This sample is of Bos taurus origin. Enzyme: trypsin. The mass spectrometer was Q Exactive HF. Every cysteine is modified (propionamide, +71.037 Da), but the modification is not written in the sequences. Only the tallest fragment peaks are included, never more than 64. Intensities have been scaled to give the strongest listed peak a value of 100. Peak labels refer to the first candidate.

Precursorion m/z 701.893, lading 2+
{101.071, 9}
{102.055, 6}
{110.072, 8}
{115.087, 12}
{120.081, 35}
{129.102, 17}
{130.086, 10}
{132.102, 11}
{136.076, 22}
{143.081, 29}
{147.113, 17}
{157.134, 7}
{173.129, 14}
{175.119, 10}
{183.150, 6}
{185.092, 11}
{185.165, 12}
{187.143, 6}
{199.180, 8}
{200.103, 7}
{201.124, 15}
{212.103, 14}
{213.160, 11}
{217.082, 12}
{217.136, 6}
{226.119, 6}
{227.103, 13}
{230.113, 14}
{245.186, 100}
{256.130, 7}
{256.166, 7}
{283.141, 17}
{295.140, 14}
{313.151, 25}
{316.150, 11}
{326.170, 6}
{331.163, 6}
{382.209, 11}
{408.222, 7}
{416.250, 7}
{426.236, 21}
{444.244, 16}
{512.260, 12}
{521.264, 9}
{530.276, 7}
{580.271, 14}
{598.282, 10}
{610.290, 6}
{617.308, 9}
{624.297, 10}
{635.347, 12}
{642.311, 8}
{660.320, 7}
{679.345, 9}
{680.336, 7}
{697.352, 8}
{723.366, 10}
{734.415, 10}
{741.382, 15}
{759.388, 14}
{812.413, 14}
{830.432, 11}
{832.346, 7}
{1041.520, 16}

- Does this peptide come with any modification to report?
  Modifications to report: none.

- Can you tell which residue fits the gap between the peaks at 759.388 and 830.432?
  The residue matching the gap of 71.044 is alanine (A), residue mass 71.037.

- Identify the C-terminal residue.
  That is leucine or isoleucine (L/I).

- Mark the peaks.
  - 132.102: y1 +L
- 245.186: y2 +L
- 143.081: b2 +AA
- 230.113: b3 +S
- 331.163: b4 +T
- 444.244: b5 +I
- 660.320: b7 +SE
- 759.388: b8 +V
- 830.432: b9 +A
- 212.103: b3-H2O
- 313.151: b4-H2O
- 426.236: b5-H2O
- 642.311: b7-H2O
- 741.382: b8-H2O
- 812.413: b9-H2O
- 1041.520: b11-H2O
- 115.087: a2
- 416.250: a5
- 173.129: int IS-CO
- 185.165: int VL-CO
- 200.103: int AQ
- 201.124: int IS
- 213.160: int VL
- 217.082: int SE
- 316.150: int SEV
- 101.071: imm. Q
- 102.055: imm. E

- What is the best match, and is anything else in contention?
  AASTISEVAQTVLL
Certainty: 0.99

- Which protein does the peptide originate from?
  Serine palmitoyltransferase 1 (SPTLC1, Q3MHG1), residues 460 to 473.